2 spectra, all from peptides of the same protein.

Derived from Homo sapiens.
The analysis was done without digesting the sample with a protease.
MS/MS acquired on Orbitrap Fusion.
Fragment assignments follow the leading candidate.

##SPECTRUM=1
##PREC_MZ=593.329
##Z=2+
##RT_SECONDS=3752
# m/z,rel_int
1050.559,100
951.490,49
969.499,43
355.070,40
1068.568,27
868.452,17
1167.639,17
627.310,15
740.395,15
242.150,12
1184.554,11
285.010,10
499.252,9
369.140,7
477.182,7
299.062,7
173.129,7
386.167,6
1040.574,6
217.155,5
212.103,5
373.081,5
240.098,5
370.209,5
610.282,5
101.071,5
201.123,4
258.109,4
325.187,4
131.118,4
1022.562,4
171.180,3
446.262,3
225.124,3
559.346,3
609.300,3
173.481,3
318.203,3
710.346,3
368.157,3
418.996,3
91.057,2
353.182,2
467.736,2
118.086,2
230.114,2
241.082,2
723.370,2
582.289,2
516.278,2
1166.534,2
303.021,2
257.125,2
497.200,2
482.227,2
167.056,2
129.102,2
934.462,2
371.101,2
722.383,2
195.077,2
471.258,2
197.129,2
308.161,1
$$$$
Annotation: y1 = 118.086, y2 = 217.155, y3 = 318.203, y4 = 446.262, y5 = 559.346, b2 = 242.150, b3 = 370.209, b4 = 499.252, b5 = 627.310, b6 = 740.395, b7 = 868.452, b8 = 969.499, b9 = 1068.568, b2-NH3 = 225.124, b3-NH3 = 353.182, b4-NH3 = 482.227, b5-H2O = 609.300, b5-NH3 = 610.282, b6-H2O = 722.383, b6-NH3 = 723.370, b8-H2O = 951.490, b9-H2O = 1050.559, a4 = 471.258, a9 = 1040.574, internal TV-CO = 173.129, internal TV = 201.123, internal QT-H2O = 212.103, internal QT = 230.114, internal QE-H2O = 240.098, internal QQ = 257.125, internal QE = 258.109, internal QQE-H2O = 368.157, internal QQE = 386.167, Q immonium = 101.071
Peptide call: LQQEQLQTVV
How sure: high

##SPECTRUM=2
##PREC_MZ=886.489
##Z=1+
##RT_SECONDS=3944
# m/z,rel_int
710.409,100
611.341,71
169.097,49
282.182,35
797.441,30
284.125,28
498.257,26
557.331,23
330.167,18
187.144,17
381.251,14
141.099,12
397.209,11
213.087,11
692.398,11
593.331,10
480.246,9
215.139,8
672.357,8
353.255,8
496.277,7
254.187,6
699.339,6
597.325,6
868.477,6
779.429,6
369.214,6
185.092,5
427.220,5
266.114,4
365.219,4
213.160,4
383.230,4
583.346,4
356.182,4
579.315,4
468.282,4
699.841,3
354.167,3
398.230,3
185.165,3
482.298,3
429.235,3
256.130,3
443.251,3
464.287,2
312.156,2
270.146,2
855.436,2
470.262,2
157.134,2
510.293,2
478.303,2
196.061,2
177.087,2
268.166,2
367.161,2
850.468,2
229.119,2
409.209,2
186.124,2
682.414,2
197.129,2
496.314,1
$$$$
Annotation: y2 = 177.087, y6 = 557.331, y7 = 672.357, b2 = 215.139, b3 = 330.167, b4 = 427.220, b5 = 498.257, b6 = 611.341, b7 = 710.409, b8 = 797.441, b4-H2O = 409.209, b5-H2O = 480.246, b6-H2O = 593.331, b7-H2O = 692.398, b8-H2O = 779.429, a2 = 187.144, a5 = 470.262, a6 = 583.346, a7 = 682.414, prec-H2O = 868.477, internal PA = 169.097, internal DP-CO = 185.092, internal IV-CO = 185.165, internal DP = 213.087, internal IV = 213.160, internal LD = 229.119, internal PAI = 282.182, internal DPA = 284.125, internal PAIV = 381.251, internal LDPA = 397.209, internal PAIVS = 468.282
Peptide call: TLDPAIVSA
How sure: high

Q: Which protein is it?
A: Caprin-1 (CAPRIN1, Q14444).

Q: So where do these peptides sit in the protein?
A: TLDPAIVSA (384-392), LQQEQLQTVV (561-570).

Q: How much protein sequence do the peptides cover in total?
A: 3% of the sequence (19 out of 709 residues).